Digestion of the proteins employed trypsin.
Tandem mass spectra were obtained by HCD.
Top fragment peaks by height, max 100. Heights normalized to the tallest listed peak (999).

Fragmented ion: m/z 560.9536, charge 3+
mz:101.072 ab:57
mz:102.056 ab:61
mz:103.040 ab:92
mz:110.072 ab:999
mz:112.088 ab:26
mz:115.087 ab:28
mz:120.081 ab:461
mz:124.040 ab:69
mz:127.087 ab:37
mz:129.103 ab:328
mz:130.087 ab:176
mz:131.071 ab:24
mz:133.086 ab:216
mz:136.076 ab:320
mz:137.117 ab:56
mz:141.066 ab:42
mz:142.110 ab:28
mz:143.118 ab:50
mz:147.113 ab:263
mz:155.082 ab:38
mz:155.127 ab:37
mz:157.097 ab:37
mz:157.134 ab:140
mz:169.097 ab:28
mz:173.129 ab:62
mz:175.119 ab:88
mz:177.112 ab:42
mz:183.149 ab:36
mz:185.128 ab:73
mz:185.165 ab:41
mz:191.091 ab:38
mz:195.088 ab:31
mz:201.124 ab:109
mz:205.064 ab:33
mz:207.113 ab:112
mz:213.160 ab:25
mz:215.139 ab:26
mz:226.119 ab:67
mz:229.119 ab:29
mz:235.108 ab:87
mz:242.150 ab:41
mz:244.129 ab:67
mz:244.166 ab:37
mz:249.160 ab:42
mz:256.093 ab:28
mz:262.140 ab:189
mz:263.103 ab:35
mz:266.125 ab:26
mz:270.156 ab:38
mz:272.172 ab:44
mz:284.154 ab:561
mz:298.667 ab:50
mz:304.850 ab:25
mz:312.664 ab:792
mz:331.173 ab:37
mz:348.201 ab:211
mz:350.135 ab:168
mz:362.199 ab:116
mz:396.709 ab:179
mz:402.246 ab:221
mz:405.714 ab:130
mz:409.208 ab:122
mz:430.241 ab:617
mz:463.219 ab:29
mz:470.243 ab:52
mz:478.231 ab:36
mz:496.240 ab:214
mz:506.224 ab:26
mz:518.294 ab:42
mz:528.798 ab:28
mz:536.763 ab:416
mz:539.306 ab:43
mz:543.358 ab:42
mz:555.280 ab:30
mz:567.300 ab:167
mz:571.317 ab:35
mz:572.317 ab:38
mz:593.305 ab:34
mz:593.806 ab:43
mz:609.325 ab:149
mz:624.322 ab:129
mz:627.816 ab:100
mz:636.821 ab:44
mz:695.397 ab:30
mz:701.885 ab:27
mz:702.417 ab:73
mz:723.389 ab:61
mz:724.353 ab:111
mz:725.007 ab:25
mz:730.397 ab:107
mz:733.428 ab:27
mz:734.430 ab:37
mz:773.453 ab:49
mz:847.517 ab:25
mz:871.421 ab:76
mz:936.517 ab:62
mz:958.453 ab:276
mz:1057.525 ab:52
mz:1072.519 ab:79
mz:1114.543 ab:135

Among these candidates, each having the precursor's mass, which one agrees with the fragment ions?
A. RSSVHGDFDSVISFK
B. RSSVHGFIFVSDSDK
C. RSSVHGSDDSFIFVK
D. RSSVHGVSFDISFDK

Candidate D, RSSVHGVSFDISFDK.

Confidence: 0.99
What each peak is: Imm-H (110.072) | b6(2+) (312.664) | b4 (430.241) | b5(2+) (284.154) | Imm-F (120.081) | b10(2+) (536.763) | y1-H2O (129.103) | y8 (958.453) | y1 (147.113) | a4 (402.246) | y4 (496.240) | y2 (262.140) | b8-H2O(2+) (396.709) | y1-NH3 (130.087) | internal SFD (350.135) | b5 (567.300) | y5 (609.325) | y10 (1114.543) | b8(2+) (405.714) | b6 (624.322) | y3 (409.208) | b7(2+) (362.199) | b4-NH3(2+) (207.113) | y6 (724.353) | internal IS (201.124) | b12-H2O(2+) (627.816) | internal SF (235.108) | b10 (1072.519) | y7 (871.421) | y2-H2O (244.129) | internal IS-CO (173.129) | b7 (723.389) | b9-H2O(2+) (470.243) | y9 (1057.525) | b12(2+) (636.821) | b11(2+) M+1 (593.806) | a5 (539.306) | internal GV (157.097) | b3 (331.173) | y4-H2O (478.231) | internal FD (263.103) | b11(2+) (593.305) | internal HG (195.088) | a7 (695.397) | precursor-NH3(3+) (555.280) | internal SFDI (463.219) | internal DI (229.119) | Imm-R-NH3 (112.088)